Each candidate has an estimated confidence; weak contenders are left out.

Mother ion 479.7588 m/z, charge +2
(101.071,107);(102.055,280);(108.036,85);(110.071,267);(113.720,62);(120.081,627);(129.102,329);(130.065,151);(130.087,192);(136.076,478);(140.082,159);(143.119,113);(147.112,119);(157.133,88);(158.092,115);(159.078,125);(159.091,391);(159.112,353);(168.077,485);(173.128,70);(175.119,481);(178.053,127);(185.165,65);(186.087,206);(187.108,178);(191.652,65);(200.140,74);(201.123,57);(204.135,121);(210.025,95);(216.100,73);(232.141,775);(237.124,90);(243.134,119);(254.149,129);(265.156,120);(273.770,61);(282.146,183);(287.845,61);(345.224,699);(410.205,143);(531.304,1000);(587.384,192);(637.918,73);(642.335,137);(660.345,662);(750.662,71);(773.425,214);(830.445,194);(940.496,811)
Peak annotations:
  175.119 y1
  232.141 y2
  345.224 y3
  531.304 y4
  660.345 y5
  773.425 y6
  830.445 y7
  186.087 b2
  642.335 y5-H2O
  168.077 b2-H2O
  282.146 b3-NH3
  410.205 b4-H2O
  101.071 a1
  158.092 a2
  243.134 int. LE
  102.055 immonium E
  159.091 immonium W
Proposed peptide: QGLEWIGR
Estimated confidence: very strong, 99%
Mass error: -0.2 ppm | Share of listed intensity explained: 52% | Measured neutral mass: 957.503 Da | Cleavage: one end was not made by the enzyme

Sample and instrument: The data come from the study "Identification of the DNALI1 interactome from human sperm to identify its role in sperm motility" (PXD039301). The sample comes from Homo sapiens. Recorded for this sample: material: sperm; treatment: IgG control immunoprecipitation; extract: immunoprecipitate, in-gel digest. Peptides were produced with trypsin as the protease. Mass spectrometer used: Orbitrap Fusion. Note that fragments of known charge are reported as if singly charged.